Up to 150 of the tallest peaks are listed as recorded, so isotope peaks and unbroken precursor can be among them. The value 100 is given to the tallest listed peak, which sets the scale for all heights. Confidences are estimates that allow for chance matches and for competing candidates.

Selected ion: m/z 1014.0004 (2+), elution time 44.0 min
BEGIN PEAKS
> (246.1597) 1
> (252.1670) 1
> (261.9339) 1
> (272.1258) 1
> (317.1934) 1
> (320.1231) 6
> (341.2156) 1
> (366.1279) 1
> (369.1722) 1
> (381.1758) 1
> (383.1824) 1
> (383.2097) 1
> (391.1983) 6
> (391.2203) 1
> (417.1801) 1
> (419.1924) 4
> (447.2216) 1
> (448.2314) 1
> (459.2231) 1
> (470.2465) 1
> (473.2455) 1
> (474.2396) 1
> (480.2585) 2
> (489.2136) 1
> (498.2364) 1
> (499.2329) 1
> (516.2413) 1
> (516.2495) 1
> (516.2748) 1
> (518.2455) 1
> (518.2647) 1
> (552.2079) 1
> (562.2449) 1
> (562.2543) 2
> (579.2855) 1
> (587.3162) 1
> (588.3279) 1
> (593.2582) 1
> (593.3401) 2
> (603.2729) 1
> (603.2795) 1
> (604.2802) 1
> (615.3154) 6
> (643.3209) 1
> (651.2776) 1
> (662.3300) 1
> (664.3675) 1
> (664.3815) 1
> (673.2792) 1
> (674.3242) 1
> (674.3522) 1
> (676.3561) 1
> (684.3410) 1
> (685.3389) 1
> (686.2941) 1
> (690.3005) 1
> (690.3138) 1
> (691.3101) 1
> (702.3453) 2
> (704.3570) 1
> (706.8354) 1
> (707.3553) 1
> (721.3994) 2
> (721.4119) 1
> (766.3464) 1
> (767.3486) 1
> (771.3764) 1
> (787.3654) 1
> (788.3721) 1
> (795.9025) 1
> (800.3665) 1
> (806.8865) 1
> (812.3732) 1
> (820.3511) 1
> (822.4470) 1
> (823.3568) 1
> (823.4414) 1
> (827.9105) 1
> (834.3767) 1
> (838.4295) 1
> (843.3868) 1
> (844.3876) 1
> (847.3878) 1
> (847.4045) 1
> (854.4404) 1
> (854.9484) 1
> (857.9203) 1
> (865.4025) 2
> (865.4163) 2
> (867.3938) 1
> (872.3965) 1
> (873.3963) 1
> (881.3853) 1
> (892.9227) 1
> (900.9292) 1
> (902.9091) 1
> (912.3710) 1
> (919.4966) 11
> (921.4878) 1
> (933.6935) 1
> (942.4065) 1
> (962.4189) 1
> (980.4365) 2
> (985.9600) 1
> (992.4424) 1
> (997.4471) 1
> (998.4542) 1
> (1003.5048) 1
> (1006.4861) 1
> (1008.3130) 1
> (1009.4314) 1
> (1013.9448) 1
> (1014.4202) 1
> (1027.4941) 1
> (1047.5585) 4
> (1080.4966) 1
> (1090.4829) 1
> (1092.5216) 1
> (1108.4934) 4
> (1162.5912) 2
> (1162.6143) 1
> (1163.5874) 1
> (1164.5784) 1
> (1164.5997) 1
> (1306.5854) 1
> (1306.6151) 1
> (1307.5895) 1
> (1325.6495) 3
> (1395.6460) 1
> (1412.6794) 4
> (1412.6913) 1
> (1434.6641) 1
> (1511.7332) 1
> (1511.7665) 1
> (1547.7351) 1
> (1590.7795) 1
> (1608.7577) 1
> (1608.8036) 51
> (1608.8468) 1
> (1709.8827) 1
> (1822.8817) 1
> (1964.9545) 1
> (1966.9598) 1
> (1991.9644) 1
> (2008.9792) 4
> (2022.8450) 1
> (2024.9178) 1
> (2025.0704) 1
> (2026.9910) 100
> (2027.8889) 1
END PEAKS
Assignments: 272.1258 -> internal GDV; 317.1934 -> y3; 320.1231 -> b3; 366.1279 -> internal SYD; 391.1983 -> a4; 419.1924 -> b4; 447.2216 -> internal PVSY; 480.2585 -> y4; 498.2364 -> b5-H2O; 516.2495 -> b5; 562.2543 -> internal PVSYD; 587.3162 -> a6; 593.3401 -> y5; 615.3154 -> b6; 664.3815 -> y6; 674.3522 -> a7; 684.3410 -> b7-H2O; 690.3138 -> internal PVSYDQ; 702.3453 -> b7; 721.3994 -> y7; 795.9025 -> y15-H2O²⁺; 822.4470 -> y8; 847.4045 -> b8-H2O; 854.4404 -> y16²⁺; 854.9484 -> y16²⁺ M+1; 865.4025 -> b8; 919.4966 -> y9; 962.4189 -> b9-H2O; 980.4365 -> b9; 1047.5585 -> y10; 1080.4966 -> a10; 1090.4829 -> b10-H2O; 1108.4934 -> b10; 1162.5912 -> y11; 1163.5874 -> y11 M+1; 1164.5997 -> y11 M+2; 1306.5854 -> b12; 1307.5895 -> b12 M+1; 1325.6495 -> y12; 1395.6460 -> y13-NH3; 1412.6794 -> y13; 1434.6641 -> b14; 1547.7351 -> b15; 1590.7795 -> y15-H2O; 1608.8036 -> y15; 1822.8817 -> y17; 2026.9910 -> prec
ID: FGDVPVSYDQPTGALYAAR
Est. probability: 0.99
Other contenders: none
Modifications: none
Chemical formula: C92H135N23O29
Calculated monoisotopic mass: 2025.9796 Da
Mass error: +3.3 ppm
Cleavages seen: 15 of 18
Cleavage: one end was not made by the enzyme

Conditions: Biological source: Chryseobacterium nematophagum. The sample: material: culture supernatant (secreted proteins); genotype: wild type; time: overnight culture; extract: TCA precipitation. Digestion: trypsin. Analysis was carried out on timsTOF HT.